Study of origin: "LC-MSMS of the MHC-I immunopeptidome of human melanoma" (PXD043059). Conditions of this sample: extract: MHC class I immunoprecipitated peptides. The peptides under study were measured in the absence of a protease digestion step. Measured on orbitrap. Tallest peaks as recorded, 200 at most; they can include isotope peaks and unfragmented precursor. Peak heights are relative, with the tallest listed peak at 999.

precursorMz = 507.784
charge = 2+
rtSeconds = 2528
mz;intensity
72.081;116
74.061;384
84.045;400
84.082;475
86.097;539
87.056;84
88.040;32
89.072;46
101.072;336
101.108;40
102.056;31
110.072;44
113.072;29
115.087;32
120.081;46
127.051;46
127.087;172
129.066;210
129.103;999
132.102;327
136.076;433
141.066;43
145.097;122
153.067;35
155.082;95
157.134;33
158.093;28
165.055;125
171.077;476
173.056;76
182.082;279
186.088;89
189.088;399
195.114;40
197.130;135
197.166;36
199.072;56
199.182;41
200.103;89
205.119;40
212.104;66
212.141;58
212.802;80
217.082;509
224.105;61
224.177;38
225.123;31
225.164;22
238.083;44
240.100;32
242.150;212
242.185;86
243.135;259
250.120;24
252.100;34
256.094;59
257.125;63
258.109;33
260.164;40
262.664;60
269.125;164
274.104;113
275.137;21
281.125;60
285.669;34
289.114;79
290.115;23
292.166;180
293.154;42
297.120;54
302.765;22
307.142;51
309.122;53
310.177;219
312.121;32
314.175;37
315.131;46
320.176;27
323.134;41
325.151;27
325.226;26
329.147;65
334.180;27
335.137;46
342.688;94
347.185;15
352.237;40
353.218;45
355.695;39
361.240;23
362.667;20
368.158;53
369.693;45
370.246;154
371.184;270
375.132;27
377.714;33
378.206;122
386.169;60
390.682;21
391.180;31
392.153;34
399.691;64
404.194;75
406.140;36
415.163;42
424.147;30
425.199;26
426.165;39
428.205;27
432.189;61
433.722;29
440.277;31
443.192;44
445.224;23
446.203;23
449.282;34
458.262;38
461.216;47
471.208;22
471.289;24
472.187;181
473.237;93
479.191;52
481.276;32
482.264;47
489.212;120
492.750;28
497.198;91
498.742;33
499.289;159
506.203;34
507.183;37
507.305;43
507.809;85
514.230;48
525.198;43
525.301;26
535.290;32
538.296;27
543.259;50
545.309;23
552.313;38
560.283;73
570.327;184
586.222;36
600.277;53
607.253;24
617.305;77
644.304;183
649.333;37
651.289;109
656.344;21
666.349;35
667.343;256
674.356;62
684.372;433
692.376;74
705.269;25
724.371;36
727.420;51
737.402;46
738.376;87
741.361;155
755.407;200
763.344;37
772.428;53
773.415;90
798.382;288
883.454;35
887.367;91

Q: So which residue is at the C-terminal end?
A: Residue: leucine or isoleucine (L/I).

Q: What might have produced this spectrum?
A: KLQEANAQL (99%)

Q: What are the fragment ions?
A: y1 at 132.10, y2 at 260.16, b2 at 242.19, b3 at 370.25, b4 at 499.29, b5 at 570.33, b5 2+ at 285.67, b6 at 684.37, b6 2+ at 342.69, b7 at 755.41, b7 2+ at 378.21, y2-H2O at 242.15, y2-NH3 at 243.14, y3-NH3 at 314.18, b2-H2O at 224.18, b2-NH3 at 225.16, b3-H2O at 352.24, b3-NH3 at 353.22, b4-H2O at 481.28, b4-NH3 at 482.26, b5-H2O at 552.31, b6-NH3 at 667.34, b7-H2O at 737.40, b7-NH3 at 738.38, b7-NH3 2+ at 369.69, b8-NH3 2+ at 433.72, a1 at 101.11, int ANA at 257.13, int EAN-H2O at 297.12, int EAN at 315.13, int QEA at 329.15, int EANA at 386.17, int QEAN at 443.19, immonium E-H2O at 84.05, immonium K-NH3 at 84.08, immonium L/I at 86.10, immonium N at 87.06, immonium Q at 101.07, immonium E at 102.06

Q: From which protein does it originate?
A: Lethal(2) giant larvae protein homolog 1 (LLGL1, Q15334), residues 684 to 692.

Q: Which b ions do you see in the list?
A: b2, b3, b4, b5, b6 and b7.